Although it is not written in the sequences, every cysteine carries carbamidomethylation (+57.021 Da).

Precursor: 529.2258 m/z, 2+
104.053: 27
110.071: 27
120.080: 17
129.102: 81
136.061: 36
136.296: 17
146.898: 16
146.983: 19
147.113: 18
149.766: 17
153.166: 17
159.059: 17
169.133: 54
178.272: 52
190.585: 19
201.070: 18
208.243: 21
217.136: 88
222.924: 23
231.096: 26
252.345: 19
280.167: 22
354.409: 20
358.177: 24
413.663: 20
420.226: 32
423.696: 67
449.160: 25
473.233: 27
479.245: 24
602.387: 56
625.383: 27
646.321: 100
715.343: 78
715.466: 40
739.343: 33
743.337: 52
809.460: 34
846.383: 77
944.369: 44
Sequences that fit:
1. IMS(ph)PECLK: 99%
Calculated mass: 1056.4385 Da | Matched intensity: 44%
Annotation:
104.053: 27 immonium M
110.071: 27 ?
120.080: 17 ?
129.102: 81 y1-18
136.061: 36 ?
136.296: 17 ?
146.898: 16 ?
146.983: 19 ?
147.113: 18 y1
149.766: 17 ?
153.166: 17 ?
159.059: 17 ?
169.133: 54 ?
178.272: 52 ?
190.585: 19 ?
201.070: 18 ?
208.243: 21 ?
217.136: 88 a2
222.924: 23 ?
231.096: 26 ?
252.345: 19 ?
280.167: 22 ?
354.409: 20 ?
358.177: 24 y6-98^2+
413.663: 20 ?
420.226: 32 y3
423.696: 67 y7-98^2+
449.160: 25 ?
473.233: 27 ?
479.245: 24 ?
602.387: 56 ?
625.383: 27 ?
646.321: 100 y5
715.343: 78 y6-98
715.466: 40 ?
739.343: 33 ?
743.337: 52 ?
809.460: 34 ?
846.383: 77 y7-98
944.369: 44 y7

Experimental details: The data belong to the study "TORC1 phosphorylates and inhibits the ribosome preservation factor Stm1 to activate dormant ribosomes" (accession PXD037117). The study's record names Saccharomyces cerevisiae and Homo sapiens. Sample conditions: extract: phosphopeptides (Fe(III)-IMAC enrichment). Instrument = Orbitrap Fusion Lumos.